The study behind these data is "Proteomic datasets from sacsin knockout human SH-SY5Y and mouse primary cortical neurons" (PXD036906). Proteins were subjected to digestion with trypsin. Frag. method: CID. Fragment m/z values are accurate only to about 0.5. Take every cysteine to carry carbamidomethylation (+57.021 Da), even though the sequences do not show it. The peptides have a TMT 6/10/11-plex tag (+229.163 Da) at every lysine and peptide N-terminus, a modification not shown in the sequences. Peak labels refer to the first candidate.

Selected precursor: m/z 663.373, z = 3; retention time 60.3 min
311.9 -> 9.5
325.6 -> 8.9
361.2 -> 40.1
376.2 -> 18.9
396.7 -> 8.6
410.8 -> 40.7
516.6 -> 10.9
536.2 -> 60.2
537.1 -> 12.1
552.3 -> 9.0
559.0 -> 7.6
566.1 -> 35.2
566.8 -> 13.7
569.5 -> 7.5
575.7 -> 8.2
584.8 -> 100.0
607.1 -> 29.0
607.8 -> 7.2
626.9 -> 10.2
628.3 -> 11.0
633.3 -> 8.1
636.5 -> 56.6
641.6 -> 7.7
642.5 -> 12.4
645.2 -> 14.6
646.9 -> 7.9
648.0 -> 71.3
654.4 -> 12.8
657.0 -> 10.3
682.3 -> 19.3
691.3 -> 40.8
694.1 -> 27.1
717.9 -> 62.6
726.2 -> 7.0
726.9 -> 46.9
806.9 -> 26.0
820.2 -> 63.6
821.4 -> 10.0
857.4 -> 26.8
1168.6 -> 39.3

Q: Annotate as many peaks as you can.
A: 376.2 = y(1)+ +K, 536.2 = y(2)+ +C, 607.1 = y(3)+ +A, 694.1 = y(4)+ +S, 857.4 = y(5)+ +Y, 1168.6 = y(8)+ +PDV, 584.8 = y(8)++, 726.2 = y(11)++ +IAV, 325.6 = b(4)++, 361.2 = b(5)++ +A, 820.2 = b(6)+ +V, 410.8 = b(6)++, 516.6 = b(8)++ +PD, 566.1 = b(9)++ +V, 648.0 = b(10)++ +Y, 691.3 = b(11)++ +S, 726.9 = b(12)++ +A, 806.9 = b(13)++ +C, 575.7 = y(8)-H2O++, 682.3 = b(11)-H2O++, 821.4 = b(6)+ 13C

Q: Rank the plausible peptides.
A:
1. HIGIAVPDVYSACK, probability 99%